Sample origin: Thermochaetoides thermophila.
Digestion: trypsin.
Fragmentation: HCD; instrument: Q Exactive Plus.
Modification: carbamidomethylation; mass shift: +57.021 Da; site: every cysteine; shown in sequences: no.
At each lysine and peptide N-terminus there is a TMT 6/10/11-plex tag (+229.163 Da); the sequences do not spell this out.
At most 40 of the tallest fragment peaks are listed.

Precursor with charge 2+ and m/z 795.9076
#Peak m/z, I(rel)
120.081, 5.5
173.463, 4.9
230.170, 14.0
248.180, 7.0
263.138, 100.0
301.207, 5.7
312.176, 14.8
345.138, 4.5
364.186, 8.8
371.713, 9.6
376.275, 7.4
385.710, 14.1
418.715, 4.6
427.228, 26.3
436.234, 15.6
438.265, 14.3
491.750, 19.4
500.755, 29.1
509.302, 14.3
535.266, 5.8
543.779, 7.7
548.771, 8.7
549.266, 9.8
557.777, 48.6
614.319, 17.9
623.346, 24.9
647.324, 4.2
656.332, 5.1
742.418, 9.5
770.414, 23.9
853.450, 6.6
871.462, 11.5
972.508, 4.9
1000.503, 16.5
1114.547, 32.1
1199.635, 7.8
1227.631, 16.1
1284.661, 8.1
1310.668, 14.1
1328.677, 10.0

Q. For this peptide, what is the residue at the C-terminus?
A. That is phenylalanine (F).

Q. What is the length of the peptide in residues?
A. 12 residues.

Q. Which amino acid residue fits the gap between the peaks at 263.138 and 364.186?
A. The distance between the peaks is 101.048, which fits the residue mass of threonine (T), 101.048.

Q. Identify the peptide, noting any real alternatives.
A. AHANFTENLTPF
How sure: very strong

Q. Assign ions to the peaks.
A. 120.081 imm(F) | 230.170 whole tag | 263.138 y2 | 301.207 b1 | 345.138 int TEN | 364.186 y3 | 427.228 b6-H2O²⁺ | 436.234 b6²⁺ | 438.265 b2 | 491.750 b7-H2O²⁺ | 500.755 b7²⁺ | 509.302 b3 | 548.771 b8-H2O²⁺ | 549.266 b8-NH3²⁺ | 557.777 b8²⁺ | 614.319 b9²⁺ | 623.346 b4 | 656.332 b10-NH3²⁺ | 742.418 a5 | 770.414 b5 | 853.450 b6-H2O | 871.462 b6 | 972.508 a7 | 1000.503 b7 | 1114.547 b8 | 1199.635 a9 | 1227.631 b9 | 1310.668 b10-H2O | 1328.677 b10

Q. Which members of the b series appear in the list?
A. b1, b2, b3, b4, b5, b6, b7, b8, b9 and b10.

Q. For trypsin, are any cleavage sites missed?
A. None.